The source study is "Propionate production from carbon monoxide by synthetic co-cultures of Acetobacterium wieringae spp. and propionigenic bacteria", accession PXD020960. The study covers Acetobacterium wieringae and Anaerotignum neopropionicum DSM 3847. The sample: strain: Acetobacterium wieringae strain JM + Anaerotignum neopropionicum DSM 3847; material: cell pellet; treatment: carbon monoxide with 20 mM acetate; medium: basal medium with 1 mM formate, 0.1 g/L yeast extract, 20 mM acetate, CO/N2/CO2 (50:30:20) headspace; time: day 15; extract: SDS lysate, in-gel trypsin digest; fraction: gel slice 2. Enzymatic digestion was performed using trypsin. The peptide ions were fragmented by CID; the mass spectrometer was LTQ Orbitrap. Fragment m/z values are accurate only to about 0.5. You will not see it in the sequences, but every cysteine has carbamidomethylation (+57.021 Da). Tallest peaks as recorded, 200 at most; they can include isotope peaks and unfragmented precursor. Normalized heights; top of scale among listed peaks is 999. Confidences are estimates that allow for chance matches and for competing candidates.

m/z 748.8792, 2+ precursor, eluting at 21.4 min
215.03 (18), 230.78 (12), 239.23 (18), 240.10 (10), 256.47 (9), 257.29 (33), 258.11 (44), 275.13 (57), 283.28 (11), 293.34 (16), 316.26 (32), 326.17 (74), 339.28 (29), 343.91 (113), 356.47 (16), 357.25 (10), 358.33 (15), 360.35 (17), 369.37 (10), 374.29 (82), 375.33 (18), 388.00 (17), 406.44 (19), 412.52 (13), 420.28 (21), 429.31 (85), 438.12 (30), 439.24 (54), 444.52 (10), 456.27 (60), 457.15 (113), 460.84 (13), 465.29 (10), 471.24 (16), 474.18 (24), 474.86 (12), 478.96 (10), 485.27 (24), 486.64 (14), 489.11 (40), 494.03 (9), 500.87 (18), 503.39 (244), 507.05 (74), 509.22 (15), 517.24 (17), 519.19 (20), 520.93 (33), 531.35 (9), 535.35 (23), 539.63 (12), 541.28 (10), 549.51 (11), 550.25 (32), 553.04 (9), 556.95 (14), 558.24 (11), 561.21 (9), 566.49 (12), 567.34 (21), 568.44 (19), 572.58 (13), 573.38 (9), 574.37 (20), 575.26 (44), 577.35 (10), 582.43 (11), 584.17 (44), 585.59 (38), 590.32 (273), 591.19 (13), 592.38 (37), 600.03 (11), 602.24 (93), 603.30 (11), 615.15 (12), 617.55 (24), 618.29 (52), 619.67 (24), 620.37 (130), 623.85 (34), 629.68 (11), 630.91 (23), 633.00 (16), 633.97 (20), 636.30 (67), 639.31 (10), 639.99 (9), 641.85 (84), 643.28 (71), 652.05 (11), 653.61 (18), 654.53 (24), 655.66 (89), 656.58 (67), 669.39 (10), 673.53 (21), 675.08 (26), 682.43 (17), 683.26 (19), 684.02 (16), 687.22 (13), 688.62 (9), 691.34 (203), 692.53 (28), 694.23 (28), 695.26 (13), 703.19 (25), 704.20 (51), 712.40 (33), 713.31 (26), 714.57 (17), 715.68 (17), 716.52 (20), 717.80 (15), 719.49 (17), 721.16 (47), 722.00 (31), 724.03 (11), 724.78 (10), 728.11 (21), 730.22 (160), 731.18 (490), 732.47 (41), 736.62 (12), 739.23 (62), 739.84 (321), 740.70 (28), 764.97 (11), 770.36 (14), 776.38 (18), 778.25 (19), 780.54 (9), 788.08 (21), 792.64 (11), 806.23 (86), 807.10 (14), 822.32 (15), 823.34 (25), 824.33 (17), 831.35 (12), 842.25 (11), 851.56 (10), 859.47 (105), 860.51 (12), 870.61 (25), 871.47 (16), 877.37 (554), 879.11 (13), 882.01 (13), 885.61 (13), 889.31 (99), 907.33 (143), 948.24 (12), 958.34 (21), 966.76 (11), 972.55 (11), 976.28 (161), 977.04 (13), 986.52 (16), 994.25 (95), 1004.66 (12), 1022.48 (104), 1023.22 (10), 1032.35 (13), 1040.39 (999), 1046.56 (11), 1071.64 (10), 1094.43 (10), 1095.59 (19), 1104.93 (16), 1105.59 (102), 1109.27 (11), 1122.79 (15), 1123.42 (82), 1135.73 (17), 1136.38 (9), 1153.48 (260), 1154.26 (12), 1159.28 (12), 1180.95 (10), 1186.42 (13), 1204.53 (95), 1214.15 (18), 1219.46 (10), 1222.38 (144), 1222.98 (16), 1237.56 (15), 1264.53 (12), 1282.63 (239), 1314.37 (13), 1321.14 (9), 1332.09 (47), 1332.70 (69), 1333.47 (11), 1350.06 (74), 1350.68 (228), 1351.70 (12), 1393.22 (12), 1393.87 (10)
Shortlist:
#1 ITEIYEGTSEVQK	very high, 99%
Mods: none | Monoisotopic mass: 1495.7406 Da | Precursor error: +2.2 ppm | Share of listed intensity explained: 66% | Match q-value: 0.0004 | Source protein: Acyl-CoA dehydrogenase (acdA_2, A0A136WB49) | Position in protein: 358-370
Fragment ions:
| m/z | ion |
|---|---|
| 275.13 | y(2) |
| 374.29 | y(3) |
| 503.39 | y(4) |
| 590.32 | y(5) |
| 691.34 | y(6) |
| 877.37 | y(8) |
| 1040.39 | y(9) |
| 1153.48 | y(10) |
| 1282.63 | y(11) |
| 641.85 | y(11)^2 |
| 343.91 | b(3) |
| 457.15 | b(4) |
| 620.37 | b(5) |
| 806.23 | b(7) |
| 907.33 | b(8) |
| 994.25 | b(9) |
| 1123.42 | b(10) |
| 1222.38 | b(11) |
| 1350.68 | b(12) |
| 258.11 | y(2)-NH3 |
| 485.27 | y(4)-H2O |
| 730.22 | y(7)-H2O |
| 859.47 | y(8)-H2O |
| 1022.48 | y(9)-H2O |
| 326.17 | b(3)-H2O |
| 602.24 | b(5)-H2O |
| 889.31 | b(8)-H2O |
| 976.28 | b(9)-H2O |
| 1105.59 | b(10)-H2O |
| 1204.53 | b(11)-H2O |
| 1332.70 | b(12)-H2O |
| 316.26 | a(3) |
| 429.31 | a(4) |
| 592.38 | a(5) |
| 731.18 | b(6)-H2O or y(7)-NH3 |
| 739.84 | precursor-H2O^2 |
| 375.33 | y(3) iso1 |
| 591.19 | y(5) iso1 |
| 603.30 | b(5)-H2O iso1 |
| 692.53 | y(6) iso1 |
| 807.10 | b(7) iso1 |
| 860.51 | y(8)-H2O iso1 |
| 1351.70 | b(12) iso1 |